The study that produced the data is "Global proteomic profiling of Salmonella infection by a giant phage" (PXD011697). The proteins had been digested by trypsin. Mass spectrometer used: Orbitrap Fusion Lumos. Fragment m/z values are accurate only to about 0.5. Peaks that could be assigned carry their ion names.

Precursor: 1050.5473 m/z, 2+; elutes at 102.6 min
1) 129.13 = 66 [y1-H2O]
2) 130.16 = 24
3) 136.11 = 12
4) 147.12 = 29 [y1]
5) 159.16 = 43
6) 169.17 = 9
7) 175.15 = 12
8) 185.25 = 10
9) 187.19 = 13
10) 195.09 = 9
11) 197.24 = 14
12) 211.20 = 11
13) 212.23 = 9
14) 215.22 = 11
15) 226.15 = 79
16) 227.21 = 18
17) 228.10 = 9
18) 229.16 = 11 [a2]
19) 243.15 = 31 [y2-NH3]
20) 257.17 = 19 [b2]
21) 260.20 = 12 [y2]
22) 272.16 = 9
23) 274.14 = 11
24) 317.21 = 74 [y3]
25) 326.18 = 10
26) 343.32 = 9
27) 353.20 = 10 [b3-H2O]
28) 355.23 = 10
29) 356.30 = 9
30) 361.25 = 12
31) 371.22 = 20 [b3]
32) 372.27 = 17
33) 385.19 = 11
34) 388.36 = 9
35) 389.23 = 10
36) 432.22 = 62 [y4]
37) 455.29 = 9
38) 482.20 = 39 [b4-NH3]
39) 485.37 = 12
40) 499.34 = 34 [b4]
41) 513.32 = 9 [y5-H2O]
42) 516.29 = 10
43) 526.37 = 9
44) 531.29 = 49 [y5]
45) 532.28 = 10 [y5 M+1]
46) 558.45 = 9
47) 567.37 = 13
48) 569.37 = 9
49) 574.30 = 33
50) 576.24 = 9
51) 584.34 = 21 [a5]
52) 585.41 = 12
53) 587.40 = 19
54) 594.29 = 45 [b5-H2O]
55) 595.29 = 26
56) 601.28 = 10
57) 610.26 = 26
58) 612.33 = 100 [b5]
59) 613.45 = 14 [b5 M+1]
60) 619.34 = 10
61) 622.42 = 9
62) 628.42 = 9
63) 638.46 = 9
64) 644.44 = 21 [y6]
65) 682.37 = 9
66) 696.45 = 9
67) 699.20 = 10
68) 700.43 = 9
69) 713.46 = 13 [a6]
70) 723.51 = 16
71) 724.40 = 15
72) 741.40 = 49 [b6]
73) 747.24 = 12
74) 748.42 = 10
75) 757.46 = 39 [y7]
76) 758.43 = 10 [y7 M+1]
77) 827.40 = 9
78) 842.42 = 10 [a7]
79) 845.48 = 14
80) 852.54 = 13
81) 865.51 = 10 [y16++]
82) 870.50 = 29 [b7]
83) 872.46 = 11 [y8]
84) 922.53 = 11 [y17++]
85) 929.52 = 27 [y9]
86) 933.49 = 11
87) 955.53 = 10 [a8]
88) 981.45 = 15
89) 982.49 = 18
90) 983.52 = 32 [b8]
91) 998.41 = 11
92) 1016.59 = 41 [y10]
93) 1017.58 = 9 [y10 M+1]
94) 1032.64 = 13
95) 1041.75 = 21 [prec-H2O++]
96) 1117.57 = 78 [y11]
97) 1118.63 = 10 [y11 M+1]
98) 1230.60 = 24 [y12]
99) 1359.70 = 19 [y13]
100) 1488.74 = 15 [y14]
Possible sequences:
  C(+39.99)INKLEEITSGDLIVDGLK (75%)